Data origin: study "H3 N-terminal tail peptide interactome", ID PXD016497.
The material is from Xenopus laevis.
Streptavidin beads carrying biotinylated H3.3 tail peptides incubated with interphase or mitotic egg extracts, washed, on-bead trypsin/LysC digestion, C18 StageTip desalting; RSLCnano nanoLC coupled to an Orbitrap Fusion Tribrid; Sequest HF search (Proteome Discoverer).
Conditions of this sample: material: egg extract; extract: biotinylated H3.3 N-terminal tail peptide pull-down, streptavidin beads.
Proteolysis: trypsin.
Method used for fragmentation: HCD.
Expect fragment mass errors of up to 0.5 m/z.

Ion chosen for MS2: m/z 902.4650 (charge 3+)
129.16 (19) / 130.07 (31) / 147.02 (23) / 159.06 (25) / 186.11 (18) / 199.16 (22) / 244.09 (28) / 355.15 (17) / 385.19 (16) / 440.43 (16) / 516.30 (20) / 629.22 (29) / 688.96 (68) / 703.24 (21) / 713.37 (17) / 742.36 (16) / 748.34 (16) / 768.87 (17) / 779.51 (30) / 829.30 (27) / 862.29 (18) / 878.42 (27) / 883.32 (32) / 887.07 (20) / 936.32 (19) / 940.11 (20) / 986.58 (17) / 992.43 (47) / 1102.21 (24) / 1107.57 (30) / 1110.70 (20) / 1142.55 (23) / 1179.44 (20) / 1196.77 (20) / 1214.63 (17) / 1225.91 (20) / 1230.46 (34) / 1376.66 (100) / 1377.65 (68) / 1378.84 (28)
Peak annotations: {"147.02": "y1", "159.06": "imm(W)", "186.11": "b2", "516.30": "y4", "629.22": "y5", "688.96": "y12 2+", "742.36": "y6", "829.30": "b8", "992.43": "y8", "1107.57": "y9", "1230.46": "b12", "1376.66": "y12", "1377.65": "y12 isotope"}
Candidates, best first:
* ANTNSLEVSWGAVPTADSYLLQLQK | 90%
Mods: none; Chemical formula: C120H189N31O40; Calculated monoisotopic mass: 2704.3708 Da; Backbone bonds with an ion: 10 of 24; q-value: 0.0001; Observed mass: 2704.373 Da